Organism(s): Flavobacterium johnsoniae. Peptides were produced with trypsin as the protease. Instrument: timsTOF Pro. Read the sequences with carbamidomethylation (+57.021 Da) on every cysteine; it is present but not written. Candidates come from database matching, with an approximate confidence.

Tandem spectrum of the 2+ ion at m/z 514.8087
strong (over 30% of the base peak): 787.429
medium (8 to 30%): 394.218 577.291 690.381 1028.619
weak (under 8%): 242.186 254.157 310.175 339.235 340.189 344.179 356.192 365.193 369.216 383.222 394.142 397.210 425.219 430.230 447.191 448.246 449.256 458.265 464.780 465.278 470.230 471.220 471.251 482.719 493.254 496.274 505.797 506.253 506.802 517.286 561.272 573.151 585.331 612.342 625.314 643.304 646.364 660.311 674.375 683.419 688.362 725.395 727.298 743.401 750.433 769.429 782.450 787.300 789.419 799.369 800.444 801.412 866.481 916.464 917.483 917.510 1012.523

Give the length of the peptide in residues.
The peptide is 9 residues long.

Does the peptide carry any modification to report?
No, nothing to report.

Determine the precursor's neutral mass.
The value is 1027.603 Da, the product of (m/z − 1.00728) and 2.

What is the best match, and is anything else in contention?
- IKPLETTAR, 99%

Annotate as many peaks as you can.
m/z 787.429: y7
m/z 394.218: y7^2
m/z 577.291: y5
m/z 690.381: y6
m/z 449.256: y8-18^2
m/z 458.265: y8^2
m/z 448.246: y4
m/z 340.189: int PLE
m/z 769.429: y7-18
m/z 505.797: prec-18^2
m/z 383.222: b7-18^2
m/z 242.186: b2
m/z 339.235: b3
m/z 344.179: int LET